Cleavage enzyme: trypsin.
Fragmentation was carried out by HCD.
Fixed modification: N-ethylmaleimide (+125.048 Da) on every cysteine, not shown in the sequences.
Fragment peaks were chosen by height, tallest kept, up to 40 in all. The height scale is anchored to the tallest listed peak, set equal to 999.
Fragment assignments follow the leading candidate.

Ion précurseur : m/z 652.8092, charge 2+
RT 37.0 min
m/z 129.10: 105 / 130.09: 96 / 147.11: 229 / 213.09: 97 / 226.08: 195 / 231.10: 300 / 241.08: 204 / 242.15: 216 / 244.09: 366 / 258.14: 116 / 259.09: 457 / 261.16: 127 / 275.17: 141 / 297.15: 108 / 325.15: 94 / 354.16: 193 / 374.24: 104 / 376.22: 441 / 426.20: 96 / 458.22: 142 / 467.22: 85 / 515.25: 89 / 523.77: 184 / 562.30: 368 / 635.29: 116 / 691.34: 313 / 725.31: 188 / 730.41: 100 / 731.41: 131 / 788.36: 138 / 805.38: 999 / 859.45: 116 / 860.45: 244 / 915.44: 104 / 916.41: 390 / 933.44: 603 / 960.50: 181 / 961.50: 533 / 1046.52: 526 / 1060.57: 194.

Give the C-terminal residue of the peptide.
K, that is, lysine.

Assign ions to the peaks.
y1 +K (147.11) | y2 +Q (275.17) | y3 +T (376.22) | y4 +W (562.30) | y5 +E (691.34) | y6 +N (805.38) | y7 +Q (933.44) | y7^2+ (467.22) | y8 +L (1046.52) | y8^2+ (523.77) | b2 +EE (259.09) | y1-18 (129.10) | y1-17 (130.09) | y2-17 (258.14) | y6-17 (788.36) | y7-18 (915.44) | y7-17 (916.41) | y7-18^2+ (458.22) | y8-17^2+ (515.25) | b2-18 (241.08) | b3-18 (354.16) | b6-18 (725.31) | a2 (231.10) | internal-LQ (242.15)

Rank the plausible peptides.
EELQNEWTQK, 99%
Looks chimeric with: ENVTEQVELNK, 2+, precursor 651.83. Ions: b2 (244.09) | y2 (261.16) | y3 (374.24) | y6 (730.41) | y7 (859.45) | y8 (960.50)